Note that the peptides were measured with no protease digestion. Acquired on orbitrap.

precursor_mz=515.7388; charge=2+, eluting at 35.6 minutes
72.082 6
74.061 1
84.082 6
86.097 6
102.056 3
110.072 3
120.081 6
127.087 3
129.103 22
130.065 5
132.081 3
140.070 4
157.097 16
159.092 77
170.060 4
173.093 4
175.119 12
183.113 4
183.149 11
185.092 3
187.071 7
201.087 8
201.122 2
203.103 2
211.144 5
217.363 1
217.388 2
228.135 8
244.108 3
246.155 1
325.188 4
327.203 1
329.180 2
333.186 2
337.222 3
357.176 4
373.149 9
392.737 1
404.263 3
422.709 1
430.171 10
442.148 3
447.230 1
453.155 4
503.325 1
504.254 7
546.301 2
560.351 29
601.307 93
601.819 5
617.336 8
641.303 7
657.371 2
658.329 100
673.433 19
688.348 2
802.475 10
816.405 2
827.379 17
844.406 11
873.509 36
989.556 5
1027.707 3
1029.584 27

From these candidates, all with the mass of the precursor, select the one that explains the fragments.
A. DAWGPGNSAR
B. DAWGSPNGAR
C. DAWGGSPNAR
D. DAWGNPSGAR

Answer: A
Count of matched b and y ions: 12 for A, 9 for B, 9 for C and 9 for D.

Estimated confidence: very strong
Peak labels: y1 at 175.119 | y2 at 246.155 | y3 at 333.186 | y4 at 447.230 | y5 at 504.254 | y6 at 601.307 | y7 at 658.329 | y8 at 844.406 | y8 2+ at 422.709 | b2 at 187.071 | b3 at 373.149 | b4 at 430.171 | y7-NH3 at 641.303 | y8-NH3 at 827.379 | internal WG at 244.108 | immonium W at 159.092
Likely co-fragmented peptide: GVAELGVTKR, 2+, precursor 515.31. Ions: b2 at 157.097 | b3 at 228.135 | b4 at 357.176 | y3 at 404.263 | y5 at 560.351 | y6 at 673.433 | y7 at 802.475